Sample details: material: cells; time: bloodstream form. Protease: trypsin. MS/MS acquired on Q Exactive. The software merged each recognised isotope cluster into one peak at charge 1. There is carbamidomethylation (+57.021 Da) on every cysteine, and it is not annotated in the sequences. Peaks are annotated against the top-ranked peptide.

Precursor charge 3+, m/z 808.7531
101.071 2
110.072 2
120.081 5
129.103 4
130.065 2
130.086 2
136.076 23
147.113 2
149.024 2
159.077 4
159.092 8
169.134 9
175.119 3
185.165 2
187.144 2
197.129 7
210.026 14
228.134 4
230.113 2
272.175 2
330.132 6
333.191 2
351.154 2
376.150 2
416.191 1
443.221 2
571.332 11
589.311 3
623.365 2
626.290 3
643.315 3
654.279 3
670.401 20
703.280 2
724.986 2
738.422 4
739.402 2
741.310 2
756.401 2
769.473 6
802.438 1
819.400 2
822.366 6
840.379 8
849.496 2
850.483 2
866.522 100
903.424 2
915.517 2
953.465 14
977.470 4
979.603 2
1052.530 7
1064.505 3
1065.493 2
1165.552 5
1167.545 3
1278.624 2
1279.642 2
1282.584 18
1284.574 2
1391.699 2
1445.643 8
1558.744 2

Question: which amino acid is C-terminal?
K, lysine.

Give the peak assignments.
imm H 110.072
y1-H2O 129.103
y1-NH3 130.086
imm Y 136.076
y1 147.113
imm W 159.092
int. PV-CO 169.134
int. PV 197.129
int. VDD 330.132
y5 571.332
int. PVVGNR 623.365
b5 654.279
y6 670.401
b6 741.310
y7 769.473
b14-H2O^2 819.400
b7-H2O 822.366
b7 840.379
y8-NH3 849.496
y8 866.522
b8 953.465
y9 979.603
b9 1052.530
b10 1167.545
b11 1282.584
b12 1445.643
b13 1558.744

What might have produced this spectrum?
SGWWHSVIVDDYLPVVGNRPK [99%]

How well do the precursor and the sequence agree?
With a calculated m/z of 808.7535, the error comes to -0.5 ppm.

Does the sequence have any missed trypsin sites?
Missed cleavages: none.

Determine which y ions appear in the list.
y1, y5, y6, y7, y8 and y9.

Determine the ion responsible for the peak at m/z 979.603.
m/z 979.603 is y9: the last 9 residues (LPVVGNRPK), charge 1+.